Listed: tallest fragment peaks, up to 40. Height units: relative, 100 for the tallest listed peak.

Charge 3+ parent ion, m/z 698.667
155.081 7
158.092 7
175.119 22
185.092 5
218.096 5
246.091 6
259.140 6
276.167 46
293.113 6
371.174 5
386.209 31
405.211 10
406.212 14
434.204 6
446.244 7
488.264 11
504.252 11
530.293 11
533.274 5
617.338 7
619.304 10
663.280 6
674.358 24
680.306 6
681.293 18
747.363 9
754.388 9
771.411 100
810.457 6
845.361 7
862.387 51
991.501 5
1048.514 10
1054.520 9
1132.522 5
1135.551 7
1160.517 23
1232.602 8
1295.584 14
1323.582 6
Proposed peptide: RSPFMQDPSGGYPGLNQSR
Match confidence: high
Lower-ranked matches: none
PTMs: none
Calculated mass: 2092.9749 Da
Explained intensity: 69%
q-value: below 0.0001
Organism: Dreissena polymorpha
Observed mass: 2092.979 Da
Order taken from the database: R1-F4, N16-S18
Fragment matches:
ion	m/z
int(PG)	155.081
y1-NH3	158.092
y1	175.119
int(SP)	185.092
y7(2+)	386.209
b4	488.264
y4	504.252
y5	617.338
b5	619.304
y6	674.358
b6	747.363
y7-NH3	754.388
y7	771.411
b7-NH3	845.361
b7	862.387
y9	991.501
y10	1048.514
a11	1132.522
y11	1135.551
b11	1160.517
y12	1232.602
a12	1295.584
b12	1323.582

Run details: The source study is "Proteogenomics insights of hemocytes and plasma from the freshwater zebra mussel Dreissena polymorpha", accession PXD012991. The analysed material came from Dreissena polymorpha. The proteins underwent trypsin digestion. Instrument used: Q Exactive.